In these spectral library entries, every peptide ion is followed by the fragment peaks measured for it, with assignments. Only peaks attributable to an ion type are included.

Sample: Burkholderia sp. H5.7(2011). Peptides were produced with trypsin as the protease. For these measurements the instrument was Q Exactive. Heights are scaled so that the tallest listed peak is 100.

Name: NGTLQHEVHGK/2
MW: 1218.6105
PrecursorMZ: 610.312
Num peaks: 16
86.097 21 L/I immonium
110.071 23 H immonium
129.103 33 y_1-H2O
204.134 84 y_2
273.120 26 b_3
341.192 97 y_3
440.262 23 y_4
544.286 22 y_10-H2O²⁺
569.306 28 y_5
601.304 29 parent-H2O²⁺
601.798 100 parent-NH3²⁺
706.359 83 y_6
780.356 24 b_7
817.394 27 y_7-NH3
834.411 27 y_7
879.426 32 b_8
Chance of being right: 99%

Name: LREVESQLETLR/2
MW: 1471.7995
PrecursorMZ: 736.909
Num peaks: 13
158.093 15 y_1-NH3
175.119 100 y_1
253.166 24 b_2-NH3
270.194 15 b_2
389.253 20 y_3
627.351 21 b_5
631.380 14 y_5
696.375 14 b_6-H2O
727.899 44 parent-H2O²⁺
728.391 52 parent-NH3²⁺
846.468 51 y_7
1074.566 24 y_9
1084.560 26 b_9
Chance of being right: 99%

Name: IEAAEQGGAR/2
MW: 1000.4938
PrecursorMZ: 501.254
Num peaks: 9
86.097 92 L/I immonium
215.139 51 a_2
243.135 42 b_2
314.172 12 b_3
488.258 26 y_5
617.298 24 y_6
688.349 18 y_7
759.378 100 y_8
888.417 38 y_9
Chance of being right: 99%

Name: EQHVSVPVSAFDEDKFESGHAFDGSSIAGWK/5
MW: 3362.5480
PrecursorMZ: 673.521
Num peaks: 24
333.190 25 y_2
380.193 30 b_7-H2O²⁺
389.198 27 b_7²⁺
390.212 26 y_3
395.167 25 b_3
461.251 43 y_4
476.224 19 b_4-H2O
494.237 26 b_4
563.258 49 b_5-H2O
581.267 31 b_5
662.326 100 b_6-H2O
680.336 65 b_6
777.353 30 y_21³⁺
801.035 22 y_22³⁺
805.425 28 y_8
830.043 91 y_23³⁺
848.393 18 y_16²⁺
863.065 18 y_24³⁺
895.419 15 y_25³⁺
912.443 18 y_17²⁺
920.452 37 y_9
1067.517 51 y_10
1091.993 19 y_20²⁺
1138.556 33 y_11
Chance of being right: 99%